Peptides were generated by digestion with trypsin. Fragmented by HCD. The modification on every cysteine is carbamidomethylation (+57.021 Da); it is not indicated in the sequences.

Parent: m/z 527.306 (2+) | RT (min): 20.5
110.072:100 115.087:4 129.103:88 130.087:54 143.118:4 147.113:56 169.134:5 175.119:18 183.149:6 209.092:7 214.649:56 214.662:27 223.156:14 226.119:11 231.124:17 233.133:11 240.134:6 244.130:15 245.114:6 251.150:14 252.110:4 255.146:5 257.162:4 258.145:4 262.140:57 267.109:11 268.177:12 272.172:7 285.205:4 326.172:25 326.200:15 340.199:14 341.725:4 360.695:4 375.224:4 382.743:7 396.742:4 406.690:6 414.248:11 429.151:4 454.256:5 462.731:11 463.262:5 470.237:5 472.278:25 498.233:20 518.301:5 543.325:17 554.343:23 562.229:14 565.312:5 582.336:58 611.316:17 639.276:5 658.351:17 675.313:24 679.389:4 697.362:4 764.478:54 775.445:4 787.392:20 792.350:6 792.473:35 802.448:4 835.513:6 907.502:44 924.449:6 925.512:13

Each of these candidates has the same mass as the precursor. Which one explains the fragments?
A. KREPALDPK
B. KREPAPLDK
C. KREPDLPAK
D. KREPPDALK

B fits best.

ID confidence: 99%
Assignments: 129.103 [y1-H2O] | 130.087 [y1-NH3] | 147.113 [y1] | 244.130 [y2-H2O] | 245.114 [y2-NH3] | 262.140 [y2] | 268.177 [b2-NH3] | 285.205 [b2] | 326.172 [int PLD] | 340.199 [b6^2+] | 375.224 [y3] | 396.742 [b7^2+] | 414.248 [b3] | 454.256 [b8^2+] | 463.262 [y8^2+] | 472.278 [y4] | 518.301 [p-H2O^2+] | 554.343 [a5] | 565.312 [b5-NH3] | 582.336 [b5] | 679.389 [b6] | 764.478 [a7] | 775.445 [b7-NH3] | 792.473 [b7] | 907.502 [b8] | 925.512 [y8]